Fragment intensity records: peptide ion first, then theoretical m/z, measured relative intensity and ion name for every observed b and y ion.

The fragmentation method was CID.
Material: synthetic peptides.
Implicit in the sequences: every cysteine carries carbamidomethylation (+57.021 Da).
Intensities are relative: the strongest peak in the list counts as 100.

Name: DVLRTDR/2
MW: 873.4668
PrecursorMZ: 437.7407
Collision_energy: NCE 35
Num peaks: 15
175.119 15 y1
215.103 3 b2
274.151 2 y4^2
290.146 1 y2
328.187 2 b3
330.693 6 y5^2
350.685 3 b6^2
380.227 100 y6^2
391.194 5 y3
484.288 3 b4
547.295 4 y4
585.336 7 b5
660.379 4 y5
700.362 23 b6
759.447 1 y6

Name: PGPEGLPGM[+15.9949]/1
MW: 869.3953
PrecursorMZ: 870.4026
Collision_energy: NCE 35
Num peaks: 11
252.134 1 b3
320.127 11 y3
381.177 22 b4
433.212 2 y4
438.198 4 b5
490.233 3 y5
551.282 100 b6
648.335 4 b7
705.357 9 b8
716.328 15 y7
773.350 2 y8

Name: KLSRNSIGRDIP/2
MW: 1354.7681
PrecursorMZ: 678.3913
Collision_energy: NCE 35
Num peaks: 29
229.155 1 y2
242.186 1 b2
329.218 3 b3
344.182 1 y3
379.214 1 y7^2
400.243 1 b7^2
428.754 2 b8^2
436.235 1 y8^2
485.319 5 b4
500.283 2 y4
506.804 9 b9^2
514.286 4 y9^2
557.304 7 y5
557.802 7 y10^2
564.318 100 b10^2
599.362 4 b5
614.344 16 y11^2
620.860 63 b11^2
686.394 2 b6
757.420 3 y7
799.478 3 b7
856.500 1 b8
871.463 6 y8
1012.601 1 b9
1027.564 1 y9
1114.596 1 y10
1127.628 1 b10
1227.680 3 y11
1240.712 3 b11

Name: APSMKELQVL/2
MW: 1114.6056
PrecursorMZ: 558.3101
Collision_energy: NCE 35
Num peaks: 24
169.097 2 b2
231.170 20 y2
256.129 2 b3
258.136 1 b5^2
322.657 1 b6^2
359.229 7 y3
365.229 1 y6^2
379.199 2 b7^2
387.170 6 b4
443.229 24 b8^2
472.313 1 y4
474.265 3 y8^2
492.763 100 b9^2
515.265 9 b5
522.792 31 y9^2
601.356 1 y5
644.307 3 b6
729.451 8 y6
757.391 14 b7
860.491 3 y7
885.450 59 b8
947.523 18 y8
984.518 11 b9
1044.576 1 y9

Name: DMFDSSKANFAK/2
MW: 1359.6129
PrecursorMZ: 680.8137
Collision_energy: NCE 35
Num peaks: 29
218.150 3 y2
247.075 12 b2
339.700 1 y6^2
365.218 6 y3
383.216 1 y7^2
394.143 7 b3
406.168 1 b7^2
426.732 13 y8^2
479.261 9 y4
484.246 12 y9^2
498.708 2 b9^2
509.170 6 b4
550.298 31 y5
557.780 100 y10^2
572.242 6 b10^2
596.202 5 b5
607.761 1 b11^2
623.300 78 y11^2
678.393 1 y6
683.234 1 b6
765.425 23 y7
811.329 3 b7
852.457 45 y8
882.366 5 b8
967.484 48 y9
996.409 8 b9
1114.553 23 y10
1143.478 6 b10
1214.515 12 b11

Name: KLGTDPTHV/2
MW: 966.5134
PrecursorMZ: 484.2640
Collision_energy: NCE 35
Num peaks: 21
227.126 1 y4^2
242.186 7 b2
255.145 22 y2
258.145 1 b5^2
284.640 1 y5^2
299.208 1 b3
356.193 3 y3
357.195 2 b7^2
363.674 1 y7^2
400.255 2 b4
420.217 1 y8^2
425.725 85 b8^2
453.246 98 y4
515.282 100 b5
568.273 5 y5
612.335 1 b6
669.320 5 y6
713.383 28 b7
726.342 47 y7
839.426 47 y8
850.442 5 b8

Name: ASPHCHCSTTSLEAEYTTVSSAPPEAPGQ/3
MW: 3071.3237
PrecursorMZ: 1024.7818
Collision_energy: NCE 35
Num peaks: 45
301.151 12 y3
372.188 5 y4
393.188 1 b4
425.658 1 b7^2
469.174 1 b8^2
501.230 1 y5
519.698 1 b9^2
553.219 1 b5
570.221 1 b10^2
598.283 3 y6
613.737 1 b11^2
670.280 3 b12^2
690.278 1 b6
695.336 100 y7
734.801 10 b13^2
766.373 9 y8
834.841 19 b15^2
850.308 1 b7
853.405 5 y9
916.372 17 b16^2
937.340 1 b8
940.437 19 y10
1038.388 1 b9
1039.505 2 y11
1110.470 14 b20^2
1139.436 1 b10
1140.553 5 y12
1153.986 13 b21^2
1226.468 1 b11
1238.031 13 b23^2
1241.601 5 y13
1286.558 1 b24^2
1339.552 1 b12
1340.579 1 y25^2
1404.664 5 y14
1435.124 1 b27^2
1468.594 2 b13
1533.707 2 y15
1539.631 1 b14
1604.744 2 y16
1668.674 1 b15
1733.786 1 y17
1831.737 1 b16
1932.785 1 b17
1933.903 1 y19

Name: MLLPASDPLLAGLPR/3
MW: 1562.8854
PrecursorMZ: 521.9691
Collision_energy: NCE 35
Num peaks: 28
175.119 1 y1
245.132 11 b2
257.161 3 y5^2
272.172 7 y2
313.703 16 y6^2
358.216 19 b3
370.245 1 y7^2
385.256 9 y3
418.771 6 y8^2
442.277 87 y4
455.269 13 b4
476.285 4 y9^2
513.314 100 y5
519.801 1 y10^2
526.306 2 b5
555.319 1 y11^2
603.846 50 y12^2
613.338 2 b6
626.398 16 y6
660.388 8 y13^2
716.930 2 y14^2
728.365 2 b7
739.482 2 y7
825.417 3 b8
836.535 1 y8
938.502 16 b9
1051.586 2 b10
1179.644 1 b12

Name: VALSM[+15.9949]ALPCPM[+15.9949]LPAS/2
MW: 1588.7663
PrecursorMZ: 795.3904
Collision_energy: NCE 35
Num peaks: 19
274.140 5 y3
284.197 1 b3
371.229 1 b4
387.224 2 y4
518.264 4 b5
534.259 1 y5
589.301 12 b6
631.312 4 y6
702.385 100 b7
799.438 1 b8
888.395 75 y8
959.469 25 b9
1001.479 8 y9
1056.522 1 b10
1072.517 6 y10
1203.557 6 b11
1219.552 2 y11
1306.584 2 y12
1316.641 43 b12

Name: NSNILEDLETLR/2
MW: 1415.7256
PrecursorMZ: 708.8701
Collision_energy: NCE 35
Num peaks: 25
202.082 3 b2
288.203 6 y2
316.125 11 b3
389.251 17 y3
429.209 29 b4
438.227 1 y7^2
494.769 1 y8^2
518.293 20 y4
542.293 12 b5
551.311 1 y9^2
608.333 5 y10^2
631.377 9 y5
651.849 4 y11^2
671.336 9 b6
746.404 31 y6
786.363 4 b7
875.447 56 y7
899.447 6 b8
988.531 100 y8
1028.490 9 b9
1101.615 15 y9
1129.537 4 b10
1215.658 9 y10
1242.621 4 b11
1302.690 1 y11

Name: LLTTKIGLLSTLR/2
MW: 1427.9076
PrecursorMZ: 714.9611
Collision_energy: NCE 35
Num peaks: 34
227.175 5 b2
288.203 2 y2
328.223 3 b3
335.729 1 b6^2
364.239 1 b7^2
380.240 1 y7^2
389.251 5 y3
420.781 1 b8^2
429.271 4 b4
476.283 21 y4
477.323 5 b9^2
500.829 7 y9^2
520.839 2 b10^2
551.353 12 y10^2
557.366 13 b5
571.363 3 b11^2
589.367 19 y5
601.877 49 y11^2
627.905 3 b12^2
658.419 11 y12^2
670.450 42 b6
702.451 14 y6
727.471 6 b7
759.472 100 y7
840.555 9 b8
872.556 89 y8
953.639 11 b9
1000.651 17 y9
1040.671 10 b10
1101.699 10 y10
1141.719 1 b11
1202.747 9 y11
1254.803 3 b12
1315.831 1 y12

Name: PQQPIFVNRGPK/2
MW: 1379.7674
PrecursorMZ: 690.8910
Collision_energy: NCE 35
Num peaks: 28
226.119 15 b2
244.166 2 y2
301.187 4 y3
335.703 1 y6^2
354.177 36 b3
409.238 1 y7^2
451.230 2 b4
457.288 5 y4
465.780 1 y8^2
514.306 4 y9^2
540.801 2 b9^2
564.314 4 b5
569.312 14 b10^2
571.331 23 y5
578.335 24 y10^2
642.365 15 y11^2
670.399 12 y6
711.382 4 b6
810.451 5 b7
817.468 15 y7
924.494 1 b8
930.552 3 y8
1027.605 100 y9
1080.595 5 b9
1137.616 6 b10
1155.663 21 y10
1234.669 1 b11
1283.722 1 y11

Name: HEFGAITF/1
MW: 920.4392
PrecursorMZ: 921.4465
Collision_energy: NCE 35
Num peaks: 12
267.109 2 b2
267.134 2 y2
380.218 1 y3
414.177 5 b3
451.255 1 y4
471.199 2 b4
508.277 2 y5
542.236 23 b5
655.320 100 b6
655.345 100 y6
756.367 36 b7
784.388 2 y7